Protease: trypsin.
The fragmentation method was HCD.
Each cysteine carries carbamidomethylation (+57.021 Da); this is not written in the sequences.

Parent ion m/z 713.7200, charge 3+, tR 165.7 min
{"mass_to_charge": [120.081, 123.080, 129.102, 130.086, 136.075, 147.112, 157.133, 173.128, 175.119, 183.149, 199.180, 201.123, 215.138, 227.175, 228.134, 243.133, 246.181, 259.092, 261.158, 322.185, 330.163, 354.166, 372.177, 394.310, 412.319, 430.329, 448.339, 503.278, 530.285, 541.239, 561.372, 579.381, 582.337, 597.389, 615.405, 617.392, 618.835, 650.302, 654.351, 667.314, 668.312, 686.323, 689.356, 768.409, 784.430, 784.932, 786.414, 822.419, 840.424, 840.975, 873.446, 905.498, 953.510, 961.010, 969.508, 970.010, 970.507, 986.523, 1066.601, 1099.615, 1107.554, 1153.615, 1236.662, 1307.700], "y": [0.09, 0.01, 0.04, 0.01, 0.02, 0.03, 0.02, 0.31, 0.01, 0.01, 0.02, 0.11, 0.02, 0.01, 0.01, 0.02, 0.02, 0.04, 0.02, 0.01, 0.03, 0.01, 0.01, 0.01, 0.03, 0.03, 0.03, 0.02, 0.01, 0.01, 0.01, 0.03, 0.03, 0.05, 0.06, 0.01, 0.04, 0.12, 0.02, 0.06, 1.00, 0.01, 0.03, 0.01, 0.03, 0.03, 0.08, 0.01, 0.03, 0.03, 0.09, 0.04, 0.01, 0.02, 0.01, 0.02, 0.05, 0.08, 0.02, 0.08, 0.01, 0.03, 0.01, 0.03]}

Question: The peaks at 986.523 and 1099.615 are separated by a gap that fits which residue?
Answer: Gap 113.092: leucine or isoleucine (L/I), residue mass 113.084.

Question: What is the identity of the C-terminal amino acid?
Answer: K = lysine.

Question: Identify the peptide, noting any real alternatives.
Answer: {"SLQ(deam)ELFLAHILSPWGAEVK": "99%"}

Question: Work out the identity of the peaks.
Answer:
| m/z | ion |
|---|---|
| 147.112 | y1 |
| 246.181 | y2 |
| 503.278 | y5 |
| 689.356 | y6 |
| 786.414 | y7 |
| 873.446 | y8 |
| 986.523 | y9 |
| 1099.615 | y10 |
| 1236.662 | y11 |
| 618.835 | y11(2+) |
| 1307.700 | y12 |
| 654.351 | y12(2+) |
| 784.430 | y14(2+) |
| 840.975 | y15(2+) |
| 905.498 | y16(2+) |
| 970.010 | y17(2+) |
| 201.123 | b2 |
| 330.163 | b3 |
| 1153.615 | b10 |
| 129.102 | y1-H2O |
| 130.086 | y1-NH3 |
| 243.133 | y5-H2O(2+) |
| 768.409 | y7-H2O |
| 969.508 | y9-NH3 |
| 961.010 | y17-H2O(2+) |
| 173.128 | a2 |
| 322.185 | int(LAH) |
| 541.239 | int(PWGAE) |
| 120.081 | F immonium |
| 784.932 | y14(2+) M+1 |

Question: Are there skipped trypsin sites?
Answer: No site was missed.

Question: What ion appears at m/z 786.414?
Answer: The annotation at m/z 786.414 is y7, which stands for the last 7 residues (PWGAEVK), charge 1+.